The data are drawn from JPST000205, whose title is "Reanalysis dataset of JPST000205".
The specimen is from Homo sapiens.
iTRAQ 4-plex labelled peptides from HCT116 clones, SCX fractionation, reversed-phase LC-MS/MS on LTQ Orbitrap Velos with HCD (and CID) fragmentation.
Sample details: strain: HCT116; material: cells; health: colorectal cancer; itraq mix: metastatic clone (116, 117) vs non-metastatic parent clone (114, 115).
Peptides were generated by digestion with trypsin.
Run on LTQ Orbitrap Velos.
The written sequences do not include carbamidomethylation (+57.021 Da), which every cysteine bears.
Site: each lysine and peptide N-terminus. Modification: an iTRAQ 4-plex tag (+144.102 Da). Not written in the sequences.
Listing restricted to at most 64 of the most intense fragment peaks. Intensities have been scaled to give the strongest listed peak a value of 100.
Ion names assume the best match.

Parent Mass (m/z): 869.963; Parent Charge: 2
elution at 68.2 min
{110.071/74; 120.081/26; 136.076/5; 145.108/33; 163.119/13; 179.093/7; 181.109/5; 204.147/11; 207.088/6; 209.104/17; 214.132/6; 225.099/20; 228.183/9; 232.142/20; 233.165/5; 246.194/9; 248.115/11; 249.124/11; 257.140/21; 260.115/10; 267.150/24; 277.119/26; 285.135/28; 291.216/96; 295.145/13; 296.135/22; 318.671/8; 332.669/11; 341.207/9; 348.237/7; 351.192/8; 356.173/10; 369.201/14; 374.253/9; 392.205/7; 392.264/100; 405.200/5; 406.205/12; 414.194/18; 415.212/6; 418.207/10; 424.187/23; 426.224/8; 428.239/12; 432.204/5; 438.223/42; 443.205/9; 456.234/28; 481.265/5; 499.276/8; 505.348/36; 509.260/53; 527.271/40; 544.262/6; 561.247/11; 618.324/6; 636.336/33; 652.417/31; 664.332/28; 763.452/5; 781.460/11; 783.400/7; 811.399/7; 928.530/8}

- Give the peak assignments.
  291.216: y1; 392.264: y2; 505.348: y3; 652.417: y4; 781.460: y5; 928.530: y6; 232.142: b1; 369.201: b2; 456.234: b3; 527.271: b4; 664.332: b5; 811.399: b6; 406.205: b6++; 544.262: b8++; 374.253: y2-H2O; 763.452: y5-H2O; 351.192: b2-H2O; 438.223: b3-H2O; 509.260: b4-H2O; 204.147: a1; 341.207: a2; 428.239: a3; 499.276: a4; 636.336: a5; 783.400: a6; 181.109: int(AH-CO); 207.088: int(HS-H2O); 209.104: int(AH); 225.099: int(HS); 249.124: int(FE-CO); 257.140: int(HF-CO); 267.150: int(FF-CO); 277.119: int(FE); 285.135: int(HF); 295.145: int(FF); 296.135: int(HSA); 356.173: int(AHF); 424.187: int(FFE); 432.204: int(HFF); 443.205: int(SAHF); 561.247: int(HFFE); 110.071: imm(H); 120.081: imm(F); 145.108: tag ion

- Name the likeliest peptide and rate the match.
  SHSAHFFEFLTK
Estimated probability: 99%

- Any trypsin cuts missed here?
  The peptide contains none.

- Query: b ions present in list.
  b1, b2, b3, b4, b5, b6 and b8.

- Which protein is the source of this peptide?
  D-dopachrome decarboxylase (DDT, P30046), residues 76 to 87 (not unique: other genes encoding it, 1).

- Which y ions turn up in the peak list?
  y1, y2, y3, y4, y5 and y6.